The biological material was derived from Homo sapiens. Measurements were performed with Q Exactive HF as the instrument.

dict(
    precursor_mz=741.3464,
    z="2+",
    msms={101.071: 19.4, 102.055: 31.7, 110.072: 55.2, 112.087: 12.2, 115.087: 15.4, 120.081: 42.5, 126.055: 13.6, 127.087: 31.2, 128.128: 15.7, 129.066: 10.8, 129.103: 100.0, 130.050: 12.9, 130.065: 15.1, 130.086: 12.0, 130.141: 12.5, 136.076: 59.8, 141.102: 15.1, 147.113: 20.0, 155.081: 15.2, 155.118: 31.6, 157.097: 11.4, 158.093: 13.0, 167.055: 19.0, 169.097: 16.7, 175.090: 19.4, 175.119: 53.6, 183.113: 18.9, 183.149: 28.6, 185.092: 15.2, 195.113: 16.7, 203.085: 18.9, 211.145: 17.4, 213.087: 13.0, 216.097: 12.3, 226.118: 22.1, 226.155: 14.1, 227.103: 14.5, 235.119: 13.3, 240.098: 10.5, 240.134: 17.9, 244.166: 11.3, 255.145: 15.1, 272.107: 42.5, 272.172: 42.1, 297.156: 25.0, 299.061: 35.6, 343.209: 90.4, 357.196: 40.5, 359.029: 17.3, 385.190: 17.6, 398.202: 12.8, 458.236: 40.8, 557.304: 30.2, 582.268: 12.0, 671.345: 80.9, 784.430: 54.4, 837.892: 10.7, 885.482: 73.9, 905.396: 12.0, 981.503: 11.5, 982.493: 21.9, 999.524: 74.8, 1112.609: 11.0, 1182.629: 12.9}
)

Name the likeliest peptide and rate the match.
AMS[+79.9663]LNTLNVDAPR (confidence 99%)

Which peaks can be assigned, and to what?
  175.119 y1
  272.172 y2
  343.209 y3
  458.236 y4
  557.304 y5
  671.345 y6
  784.430 y7
  885.482 y8
  999.524 y9
  1112.609 y10
  203.085 b2
  158.093 y1-NH3
  255.145 y2-NH3
  981.503 y9-H2O
  982.493 y9-NH3
  272.107 b3-H3PO4
  385.190 b4-H3PO4
  175.090 a2
  141.102 internal-AP-CO
  169.097 internal-AP
  216.097 internal-NT
  112.087 imm(R-NH3)

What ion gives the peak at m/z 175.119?
The identity of the m/z 175.119 peak is y1: the last residue (R), charge 1+.

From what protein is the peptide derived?
Kinesin light chain 3 (KLC3, Q6P597), residues 464 to 476.

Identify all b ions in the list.
b2.